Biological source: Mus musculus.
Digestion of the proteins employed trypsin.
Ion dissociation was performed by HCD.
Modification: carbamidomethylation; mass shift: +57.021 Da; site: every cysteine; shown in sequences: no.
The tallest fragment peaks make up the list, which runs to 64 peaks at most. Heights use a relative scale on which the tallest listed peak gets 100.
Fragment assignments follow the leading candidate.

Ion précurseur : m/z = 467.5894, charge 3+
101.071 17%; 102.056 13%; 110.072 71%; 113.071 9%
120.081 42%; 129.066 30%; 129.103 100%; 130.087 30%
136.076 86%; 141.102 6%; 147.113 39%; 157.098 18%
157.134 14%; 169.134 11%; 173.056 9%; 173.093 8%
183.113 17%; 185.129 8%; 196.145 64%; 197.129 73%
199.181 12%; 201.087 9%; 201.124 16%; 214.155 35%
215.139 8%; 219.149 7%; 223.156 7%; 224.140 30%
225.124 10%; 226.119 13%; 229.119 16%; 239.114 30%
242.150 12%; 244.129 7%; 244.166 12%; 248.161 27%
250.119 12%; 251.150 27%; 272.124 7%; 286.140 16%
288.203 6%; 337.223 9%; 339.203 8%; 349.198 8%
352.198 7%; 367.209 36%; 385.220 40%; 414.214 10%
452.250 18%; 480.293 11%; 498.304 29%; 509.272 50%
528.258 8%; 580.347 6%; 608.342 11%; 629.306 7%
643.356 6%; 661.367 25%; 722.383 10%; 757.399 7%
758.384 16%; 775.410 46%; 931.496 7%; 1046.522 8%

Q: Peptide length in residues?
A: Its length is 12 residues.

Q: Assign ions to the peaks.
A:
147.113 → y1
248.161 → y2
385.220 → y3
498.304 → y4
661.367 → y5
775.410 → y6
931.496 → y8
1046.522 → y9
242.150 → b2
129.103 → y1-H2O
130.087 → y1-NH3
367.209 → y3-H2O
480.293 → y4-H2O
643.356 → y5-H2O
757.399 → y6-H2O
758.384 → y6-NH3
224.140 → b2-H2O
225.124 → b2-NH3
337.223 → b3-H2O
452.250 → b4-H2O
509.272 → b5-H2O
608.342 → b6-H2O
722.383 → b7-H2O
101.071 → a1
214.155 → a2
157.098 → int GV
173.056 → int DG
201.124 → int LD-CO
223.156 → int LH-CO
229.119 → int LD
239.114 → int HT
251.150 → int LH
272.124 → int DGV
286.140 → int LDG
352.198 → int LHT
414.214 → int YLH
528.258 → int NYLH
110.072 → imm(H)
136.076 → imm(Y)

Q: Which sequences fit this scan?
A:
1. QILDGVNYLHTK, 99%

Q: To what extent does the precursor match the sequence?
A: Calculated m/z: 467.5893; error: +0.3 ppm.

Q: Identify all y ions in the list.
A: y1, y2, y3, y4, y5, y6, y8 and y9.

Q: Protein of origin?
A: Death-associated protein kinase 2 (Dapk2, Q8VDF3), residues 132 to 143.

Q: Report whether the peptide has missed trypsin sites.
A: No.